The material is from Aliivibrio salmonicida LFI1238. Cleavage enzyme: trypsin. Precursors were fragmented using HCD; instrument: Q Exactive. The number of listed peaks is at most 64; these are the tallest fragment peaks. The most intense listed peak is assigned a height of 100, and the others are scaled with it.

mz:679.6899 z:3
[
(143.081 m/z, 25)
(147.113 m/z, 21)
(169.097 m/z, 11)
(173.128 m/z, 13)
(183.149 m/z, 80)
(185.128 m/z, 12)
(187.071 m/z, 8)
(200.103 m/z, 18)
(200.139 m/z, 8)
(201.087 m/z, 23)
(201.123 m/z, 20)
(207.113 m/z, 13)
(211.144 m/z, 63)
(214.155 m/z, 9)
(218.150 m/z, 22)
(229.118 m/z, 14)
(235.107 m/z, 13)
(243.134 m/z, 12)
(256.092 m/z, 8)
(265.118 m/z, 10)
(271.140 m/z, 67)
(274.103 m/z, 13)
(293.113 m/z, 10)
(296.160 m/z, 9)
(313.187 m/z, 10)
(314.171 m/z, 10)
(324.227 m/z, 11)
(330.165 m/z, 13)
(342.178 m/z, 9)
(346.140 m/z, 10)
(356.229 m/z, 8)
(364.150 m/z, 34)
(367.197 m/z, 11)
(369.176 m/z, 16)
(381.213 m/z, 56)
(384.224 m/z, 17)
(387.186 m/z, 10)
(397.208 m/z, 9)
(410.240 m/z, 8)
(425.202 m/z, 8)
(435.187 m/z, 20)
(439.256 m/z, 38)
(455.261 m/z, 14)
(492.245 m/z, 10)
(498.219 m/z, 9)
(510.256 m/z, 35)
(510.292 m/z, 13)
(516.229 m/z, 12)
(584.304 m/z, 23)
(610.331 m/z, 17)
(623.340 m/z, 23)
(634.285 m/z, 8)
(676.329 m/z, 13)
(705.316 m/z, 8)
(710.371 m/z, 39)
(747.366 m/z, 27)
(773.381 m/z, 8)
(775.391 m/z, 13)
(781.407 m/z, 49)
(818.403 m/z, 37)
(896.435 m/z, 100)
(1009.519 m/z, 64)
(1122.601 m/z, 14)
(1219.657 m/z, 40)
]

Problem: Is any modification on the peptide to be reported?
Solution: No, none to report.

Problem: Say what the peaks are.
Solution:
y8: 896.435
int(PL-CO): 183.149
b3: 271.140
y9: 1009.519
int(PL): 211.144
y3: 381.213
y7: 781.407
y11: 1219.657
y6: 710.371
int(PLID): 439.256
b8: 818.403
y4: 510.256
int(AEY): 364.150
b7: 747.366
b2: 143.081
b6: 584.304
int(AE): 201.087
y5: 623.340
y2: 218.150
y1: 147.113
int(AEYA): 435.187
y2-NH3: 201.123
int(AQ): 200.103
y11++: 610.331
b4: 384.224
y10: 1122.601
int(ID): 229.118
b5: 455.261
int(PLIDA): 510.292
int(YA): 235.107
int(YA-CO): 207.113
int(DAS): 274.103
int(SIE): 330.165
int(IA): 185.128
int(IE): 243.134
int(PLI): 324.227
int(AP): 169.097
b4-NH3: 367.197
int(IDAS): 387.186
int(AEY-H2O): 346.140
int(IAE): 314.171
y4-H2O: 492.245
int(AQI): 313.187
int(EY-CO): 265.118
int(EY): 293.113
int(IAE-H2O): 296.160
a4: 356.229
y2-H2O: 200.139
int(DAS-H2O): 256.092
int(DA): 187.071

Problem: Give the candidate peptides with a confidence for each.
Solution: AAQIAEYAPLIDASIEYAK
Confidence: 0.99

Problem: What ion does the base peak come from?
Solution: Identity of m/z 896.435: y8 - the last 8 residues (DASIEYAK), charge 1+.

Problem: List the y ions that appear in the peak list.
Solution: y1, y2, y3, y4, y5, y6, y7, y8, y9, y10 and y11.